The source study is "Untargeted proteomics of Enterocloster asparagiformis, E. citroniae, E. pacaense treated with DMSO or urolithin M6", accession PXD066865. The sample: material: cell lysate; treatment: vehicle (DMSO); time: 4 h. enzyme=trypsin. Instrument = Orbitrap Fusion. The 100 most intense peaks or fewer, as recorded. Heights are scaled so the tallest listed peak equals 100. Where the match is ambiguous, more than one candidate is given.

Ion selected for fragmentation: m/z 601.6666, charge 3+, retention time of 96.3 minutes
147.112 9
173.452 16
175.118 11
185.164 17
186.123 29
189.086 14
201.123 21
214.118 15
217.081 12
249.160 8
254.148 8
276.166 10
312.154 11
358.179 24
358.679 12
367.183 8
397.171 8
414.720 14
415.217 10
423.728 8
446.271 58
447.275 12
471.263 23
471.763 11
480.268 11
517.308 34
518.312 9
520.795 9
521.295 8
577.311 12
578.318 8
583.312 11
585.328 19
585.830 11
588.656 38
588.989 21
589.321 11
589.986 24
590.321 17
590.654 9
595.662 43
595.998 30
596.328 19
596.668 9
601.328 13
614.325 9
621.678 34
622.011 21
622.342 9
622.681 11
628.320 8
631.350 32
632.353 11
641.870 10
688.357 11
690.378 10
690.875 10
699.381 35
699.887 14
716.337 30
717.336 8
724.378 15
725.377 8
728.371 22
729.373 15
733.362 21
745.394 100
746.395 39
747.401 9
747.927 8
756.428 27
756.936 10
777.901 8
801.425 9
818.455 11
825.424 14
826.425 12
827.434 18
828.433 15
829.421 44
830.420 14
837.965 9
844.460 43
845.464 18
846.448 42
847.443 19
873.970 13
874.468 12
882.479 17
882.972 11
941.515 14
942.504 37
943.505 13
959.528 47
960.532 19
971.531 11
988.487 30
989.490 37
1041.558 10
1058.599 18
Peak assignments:
ion	m/z
y1	175.118
y3-H2O²⁺	186.123
y2	276.166
b6-H2O²⁺	358.179
b6-H2O²⁺+i	358.679
b6²⁺	367.183
b7-H2O²⁺	414.720
b7²⁺	423.728
y4	446.271
y4+i	447.275
b8-H2O²⁺	471.263
b8-H2O²⁺+i	471.763
b8²⁺	480.268
y5	517.308
y5+i	518.312
b9-H2O²⁺	520.795
b9-H2O²⁺+i	521.295
precursor-H2O³⁺	595.662
precursor-H2O³⁺+i	595.998
precursor-H2O³⁺+2i	596.328
y6-NH3	614.325
y6	631.350
y6+i	632.353
b6-NH3	716.337
b6-NH3+i	717.336
y7-NH3	728.371
y7-NH3+i	729.373
b6	733.362
y7	745.394
y7+i	746.395
y7+2i	747.401
y14-NH3²⁺	747.927
y14²⁺	756.428
y14²⁺+i	756.936
a7	818.455
y8-NH3	827.434
y8-NH3+i	828.433
b7-NH3	829.421
b7-NH3+i	830.420
y15²⁺	837.965
y8	844.460
y8+i	845.464
b7	846.448
b8-H2O	941.515
b8-NH3	942.504
b8-NH3+i	943.505
b8	959.528
b8+i	960.532
b9	1058.599
Best hit: QYGRLDILVNNAGITR
P(correct): 99%
Elemental formula: C78H131N25O24
Calculated monoisotopic mass: 1801.9799 Da
Precursor mass error: -1.1 ppm
Share of listed intensity explained: 59%
From protein: 3-oxoacyl-[acyl-carrier-protein] reductase (fabG, C0CVZ2)
Position in protein: 79-94
Species: [Clostridium] asparagiforme
Precursor neutral mass: 1801.978 Da
Likely co-fragmented peptide: NVYTFGPTFR (2+), giving b2 214.118, y5 577.311, y6 724.378, y7 825.424, y8 988.487